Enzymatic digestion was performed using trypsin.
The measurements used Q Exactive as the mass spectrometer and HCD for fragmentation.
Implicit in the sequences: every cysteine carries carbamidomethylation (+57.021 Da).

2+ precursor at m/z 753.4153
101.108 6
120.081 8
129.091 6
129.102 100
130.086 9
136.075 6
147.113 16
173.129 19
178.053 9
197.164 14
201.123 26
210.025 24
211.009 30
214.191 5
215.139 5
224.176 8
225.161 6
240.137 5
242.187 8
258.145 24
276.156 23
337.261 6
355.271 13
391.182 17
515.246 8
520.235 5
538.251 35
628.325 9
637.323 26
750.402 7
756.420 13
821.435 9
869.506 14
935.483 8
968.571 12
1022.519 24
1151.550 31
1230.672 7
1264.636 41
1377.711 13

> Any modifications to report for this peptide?
The answer is no.

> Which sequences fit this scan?
KLIESNAIVFDEK (99%)

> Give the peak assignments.
147.113 = y1, 276.156 = y2, 391.182 = y3, 538.251 = y4, 637.323 = y5, 750.402 = y6, 821.435 = y7, 935.483 = y8, 1022.519 = y9, 1151.550 = y10, 1264.636 = y11, 1377.711 = y12, 242.187 = b2, 355.271 = b3, 756.420 = b7, 869.506 = b8, 968.571 = b9, 1230.672 = b11, 129.102 = y1-H2O, 130.086 = y1-NH3, 258.145 = y2-H2O, 520.235 = y4-H2O, 224.176 = b2-H2O, 225.161 = b2-NH3, 337.261 = b3-H2O, 101.108 = a1, 214.191 = a2, 120.081 = Imm-F

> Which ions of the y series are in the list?
y1, y2, y3, y4, y5, y6, y7, y8, y9, y10, y11 and y12.

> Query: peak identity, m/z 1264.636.
m/z 1264.636, ion y11, the last 11 residues (IESNAIVFDEK), charge 1+.